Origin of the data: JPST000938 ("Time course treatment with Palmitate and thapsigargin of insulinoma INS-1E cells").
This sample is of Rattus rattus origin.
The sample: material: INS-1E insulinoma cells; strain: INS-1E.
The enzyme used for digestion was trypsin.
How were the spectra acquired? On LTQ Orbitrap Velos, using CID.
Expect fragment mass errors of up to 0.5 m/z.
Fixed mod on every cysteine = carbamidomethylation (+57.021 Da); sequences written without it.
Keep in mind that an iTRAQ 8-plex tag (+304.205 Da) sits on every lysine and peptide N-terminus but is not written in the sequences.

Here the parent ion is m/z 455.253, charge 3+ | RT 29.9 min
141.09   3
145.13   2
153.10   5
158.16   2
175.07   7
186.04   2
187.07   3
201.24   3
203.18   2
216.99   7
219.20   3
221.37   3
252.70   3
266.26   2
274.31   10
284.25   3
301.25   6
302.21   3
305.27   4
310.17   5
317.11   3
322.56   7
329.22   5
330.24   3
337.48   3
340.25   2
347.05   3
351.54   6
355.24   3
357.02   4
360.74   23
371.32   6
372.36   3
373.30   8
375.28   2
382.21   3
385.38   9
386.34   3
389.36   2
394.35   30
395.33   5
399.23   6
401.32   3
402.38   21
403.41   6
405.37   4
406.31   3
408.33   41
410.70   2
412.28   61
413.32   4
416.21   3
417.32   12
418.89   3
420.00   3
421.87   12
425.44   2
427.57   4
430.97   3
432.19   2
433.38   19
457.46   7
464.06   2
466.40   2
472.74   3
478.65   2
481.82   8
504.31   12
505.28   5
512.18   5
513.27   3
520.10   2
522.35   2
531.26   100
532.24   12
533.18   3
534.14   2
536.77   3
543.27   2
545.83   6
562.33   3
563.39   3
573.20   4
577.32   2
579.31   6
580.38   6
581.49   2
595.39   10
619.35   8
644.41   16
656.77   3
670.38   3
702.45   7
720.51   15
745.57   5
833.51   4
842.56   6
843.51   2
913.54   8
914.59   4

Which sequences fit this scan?
1. QADTLEQVR 0.99

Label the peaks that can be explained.
y1 (175.07) | y2 (274.31) | b4^2 (360.74) | y3-NH3 (385.38) | y3-NH3 isotope (386.34) | y3 (402.38) | y3 isotope (403.41) | b5-H2O^2 (408.33) | b5^2 (417.32) | y7-H2O^2 (421.87) | b1 (433.38) | b2 (504.31) | b2 isotope (505.28) | y4 (531.26) | y4 isotope (532.24) | b8^2 (595.39) | b3 (619.35) | y5 (644.41) | b4 (720.51) | b5 (833.51)

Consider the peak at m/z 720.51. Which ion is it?
At m/z 720.51 the ion is b4, which denotes the first 4 residues (QADT), charge 1+.

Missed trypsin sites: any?
Missed sites: 0.